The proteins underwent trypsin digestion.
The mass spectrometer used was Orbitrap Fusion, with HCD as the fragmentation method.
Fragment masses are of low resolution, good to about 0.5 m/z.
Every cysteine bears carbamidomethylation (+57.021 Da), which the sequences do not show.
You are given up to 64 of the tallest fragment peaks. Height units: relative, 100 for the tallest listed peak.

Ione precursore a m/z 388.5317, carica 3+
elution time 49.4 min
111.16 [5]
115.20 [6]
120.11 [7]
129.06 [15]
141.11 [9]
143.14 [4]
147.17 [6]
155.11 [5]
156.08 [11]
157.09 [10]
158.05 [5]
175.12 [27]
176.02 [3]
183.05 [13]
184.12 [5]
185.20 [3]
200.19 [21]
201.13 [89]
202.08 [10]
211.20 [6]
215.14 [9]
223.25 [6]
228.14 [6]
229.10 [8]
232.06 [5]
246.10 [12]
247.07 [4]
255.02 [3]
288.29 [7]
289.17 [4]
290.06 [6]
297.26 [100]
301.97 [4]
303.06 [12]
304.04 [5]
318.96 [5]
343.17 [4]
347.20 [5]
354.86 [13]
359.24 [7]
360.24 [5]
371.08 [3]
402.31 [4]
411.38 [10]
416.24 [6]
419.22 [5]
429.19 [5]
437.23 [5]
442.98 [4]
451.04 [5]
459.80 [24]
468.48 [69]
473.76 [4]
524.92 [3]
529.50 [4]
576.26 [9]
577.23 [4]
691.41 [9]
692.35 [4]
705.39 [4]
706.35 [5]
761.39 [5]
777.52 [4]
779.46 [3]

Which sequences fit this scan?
{"DINLDFRDR": 0.99}

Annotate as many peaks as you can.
{"120.11": "imm F", "175.12": "y1", "201.13": "a2", "229.10": "b2", "290.06": "y2", "297.26": "y4^2", "343.17": "b3", "354.86": "y5^2", "411.38": "y6^2", "468.48": "y7^2", "524.92": "y8^2", "576.26": "y4-17", "577.23": "y4-17 13C", "691.41": "y5-17", "692.35": "y5-17 13C"}

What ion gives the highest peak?
Identity of m/z 297.26: y4^2 - the last 4 residues (FRDR), charge 2+.

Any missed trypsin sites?
1, namely after R7.

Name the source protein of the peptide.
Phosphate ABC transporter ATP-binding protein (pstB, A0A1S1P803), residues 42 to 50.